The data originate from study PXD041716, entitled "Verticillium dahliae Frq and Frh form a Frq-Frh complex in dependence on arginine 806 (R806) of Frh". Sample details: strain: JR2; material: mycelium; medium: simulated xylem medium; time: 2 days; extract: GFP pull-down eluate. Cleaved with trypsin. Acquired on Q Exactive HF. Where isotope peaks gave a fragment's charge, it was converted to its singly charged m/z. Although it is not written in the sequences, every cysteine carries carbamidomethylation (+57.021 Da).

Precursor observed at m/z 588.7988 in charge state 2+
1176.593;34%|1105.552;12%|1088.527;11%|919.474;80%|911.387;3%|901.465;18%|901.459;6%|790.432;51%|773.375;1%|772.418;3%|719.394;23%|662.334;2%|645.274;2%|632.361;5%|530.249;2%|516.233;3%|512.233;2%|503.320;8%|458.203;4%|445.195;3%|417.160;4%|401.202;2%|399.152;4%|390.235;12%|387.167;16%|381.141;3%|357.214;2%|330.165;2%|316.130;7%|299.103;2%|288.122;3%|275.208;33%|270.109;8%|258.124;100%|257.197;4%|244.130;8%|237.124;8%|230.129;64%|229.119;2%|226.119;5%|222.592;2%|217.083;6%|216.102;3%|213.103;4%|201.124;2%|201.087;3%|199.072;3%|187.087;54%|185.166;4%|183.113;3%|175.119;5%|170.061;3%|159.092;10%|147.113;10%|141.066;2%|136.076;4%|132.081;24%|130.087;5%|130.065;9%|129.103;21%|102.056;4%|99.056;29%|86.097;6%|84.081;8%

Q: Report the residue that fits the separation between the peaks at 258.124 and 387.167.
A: A difference of 129.043 is observed; it matches glutamate (E), residue mass 129.043.

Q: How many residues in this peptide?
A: 10 residues long.

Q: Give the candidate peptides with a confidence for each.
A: AWEASEIDKK, probability 0.99

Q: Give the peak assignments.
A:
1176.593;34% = precursor|1105.552;12% = y_9|1088.527;11% = y_9-NH3|919.474;80% = y_8|911.387;3% = ?|901.465;18% = y_8-H2O|901.459;6% = ?|790.432;51% = y_7|773.375;1% = ?|772.418;3% = y_7-H2O|719.394;23% = y_6|662.334;2% = ?|645.274;2% = ?|632.361;5% = y_5|530.249;2% = ?|516.233;3% = ?|512.233;2% = ?|503.320;8% = y_4|458.203;4% = b_4|445.195;3% = internal SEID|417.160;4% = internal EASE|401.202;2% = internal ASEI|399.152;4% = ?|390.235;12% = y_3|387.167;16% = b_3|381.141;3% = ?|357.214;2% = internal IDK|330.165;2% = internal SEI|316.130;7% = internal WE|299.103;2% = ?|288.122;3% = internal EAS|275.208;33% = y_2|270.109;8% = internal EAS-H2O|258.124;100% = b_2|257.197;4% = y_2-H2O|244.130;8% = internal DK|237.124;8% = ?|230.129;64% = a_2|229.119;2% = internal ID|226.119;5% = ?|222.592;2% = ?|217.083;6% = internal SE|216.102;3% = ?|213.103;4% = ?|201.124;2% = internal ID-CO|201.087;3% = internal EA|199.072;3% = internal SE-H2O|187.087;54% = ?|185.166;4% = ?|183.113;3% = ?|175.119;5% = ?|170.061;3% = ?|159.092;10% = immonium W|147.113;10% = y_1|141.066;2% = ?|136.076;4% = ?|132.081;24% = ?|130.087;5% = y_1-NH3|130.065;9% = ?|129.103;21% = y_1-H2O|102.056;4% = immonium E|99.056;29% = ?|86.097;6% = immonium L/I|84.081;8% = immonium K-NH3

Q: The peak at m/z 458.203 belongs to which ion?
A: The ion at m/z 458.203 is b_4, corresponding to the first 4 residues (AWEA), charge 1+.

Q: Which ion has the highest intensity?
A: The ion observed at m/z 258.124 is b_2. It represents the first 2 residues (AW), charge 1+.

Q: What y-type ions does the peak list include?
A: y1, y2, y3, y4, y5, y6, y7, y8 and y9.

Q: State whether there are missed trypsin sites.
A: 1: after K9.